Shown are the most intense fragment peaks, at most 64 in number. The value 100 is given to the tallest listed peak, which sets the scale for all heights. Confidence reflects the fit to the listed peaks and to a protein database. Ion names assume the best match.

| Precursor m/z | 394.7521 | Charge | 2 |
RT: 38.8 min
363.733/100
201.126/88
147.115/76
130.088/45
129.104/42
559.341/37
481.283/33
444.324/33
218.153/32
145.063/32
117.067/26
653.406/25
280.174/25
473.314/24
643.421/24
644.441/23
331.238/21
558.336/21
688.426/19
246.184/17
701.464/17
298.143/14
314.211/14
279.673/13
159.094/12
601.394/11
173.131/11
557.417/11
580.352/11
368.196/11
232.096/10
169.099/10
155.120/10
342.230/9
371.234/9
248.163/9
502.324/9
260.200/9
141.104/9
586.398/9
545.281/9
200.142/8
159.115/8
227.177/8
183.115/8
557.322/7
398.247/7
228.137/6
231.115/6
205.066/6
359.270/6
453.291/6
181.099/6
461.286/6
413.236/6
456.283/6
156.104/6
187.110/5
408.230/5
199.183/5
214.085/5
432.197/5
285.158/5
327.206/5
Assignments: 147.115 y1 +K, 218.153 y2 +A, 331.238 y3 +I, 444.324 y4 +L, 644.441 y6 +SL, 701.464 y7 +G, 145.063 b2 +SG, 232.096 b3 +S, 129.104 y1-H2O, 130.088 y1-NH3, 200.142 y2-H2O, 201.126 y2-NH3, 314.211 y3-NH3, 342.230 y7-H2O++, 214.085 b3-H2O, 117.067 a2, 371.234 int GSLL
Top candidate: SGSLLIAK
Confidence: 99%
Mods: none; Molecular formula: C35H65N9O11; Explained intensity: 44%; Cleavages seen: 7 of 7; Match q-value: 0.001; Observed mass: 787.490 Da; Order not fixed by the main ion series: none
Another precursor seems to contribute: M[Oxidation]GLNLVK (2+, m/z 395.73): 205.066 b2, 246.184 y2, 359.270 y3, 432.197 b4, 473.314 y4, 545.281 b5, 586.398 y5, 643.421 y6

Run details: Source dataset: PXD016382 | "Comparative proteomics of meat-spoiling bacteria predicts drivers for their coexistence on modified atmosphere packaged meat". Sample conditions: material: bacterial cells; medium: meat simulation medium; time: exponential growth phase. Peptides were produced with trypsin as the protease. MS/MS on Q Exactive HF-X, fragmentation by HCD.